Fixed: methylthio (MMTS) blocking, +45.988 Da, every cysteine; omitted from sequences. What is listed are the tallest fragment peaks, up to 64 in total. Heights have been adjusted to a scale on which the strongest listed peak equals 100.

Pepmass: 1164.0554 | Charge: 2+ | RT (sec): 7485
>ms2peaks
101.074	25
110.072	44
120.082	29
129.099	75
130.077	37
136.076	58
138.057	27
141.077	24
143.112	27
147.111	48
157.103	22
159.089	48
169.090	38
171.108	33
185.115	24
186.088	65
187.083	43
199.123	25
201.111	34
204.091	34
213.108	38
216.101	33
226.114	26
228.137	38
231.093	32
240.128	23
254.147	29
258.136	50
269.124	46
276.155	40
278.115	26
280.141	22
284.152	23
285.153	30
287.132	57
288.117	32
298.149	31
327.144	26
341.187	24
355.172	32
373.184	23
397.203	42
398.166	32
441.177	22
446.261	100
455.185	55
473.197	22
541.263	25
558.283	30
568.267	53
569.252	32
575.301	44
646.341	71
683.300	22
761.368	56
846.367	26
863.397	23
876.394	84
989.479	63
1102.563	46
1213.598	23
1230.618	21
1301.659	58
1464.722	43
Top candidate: ANTEGINYYAQLIDDAEGLEK (confidence 99%)
Formula: C101H155N25O38
Monoisotopic mass: 2326.0965 Da
Bond coverage: 15 of 20
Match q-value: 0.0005
Source protein: Importin subunit alpha (KY290_001385, A0ABQ7WP97)
Observed mass: 2326.096 Da
Residues whose order the peaks leave open: A1-N2, E4-G5, I6-Y8, G18-L19
Peak identities: 147.111: y1 +K; 276.155: y2 +E; 446.261: y4 +GL; 575.301: y5 +E; 646.341: y6 +A; 761.368: y7 +D; 876.394: y8 +D; 989.479: y9 +I; 1102.563: y10 +L; 1230.618: y11 +Q; 1301.659: y12 +A; 1464.722: y13 +Y; 186.088: b2 +AN; 287.132: b3 +T; 473.197: b5 +EG; 863.397: b8 +INY; 1213.598: y11-NH3; 269.124: b3-H2O; 398.166: b4-H2O; 455.185: b5-H2O; 568.267: b6-H2O; 569.252: b6-NH3; 683.300: b7-NH3; 846.367: b8-NH3; 278.115: internal-NY; 285.153: internal-GIN; 288.117: internal-TEG; 441.177: internal-NYY; 136.076: immonium Y

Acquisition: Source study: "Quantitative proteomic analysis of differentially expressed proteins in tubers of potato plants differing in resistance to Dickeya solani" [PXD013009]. The sample material stems from Solanum tuberosum. The sample: material: tuber tissue. Protein digestion was performed with trypsin. Mass spectrometer: Q Exactive.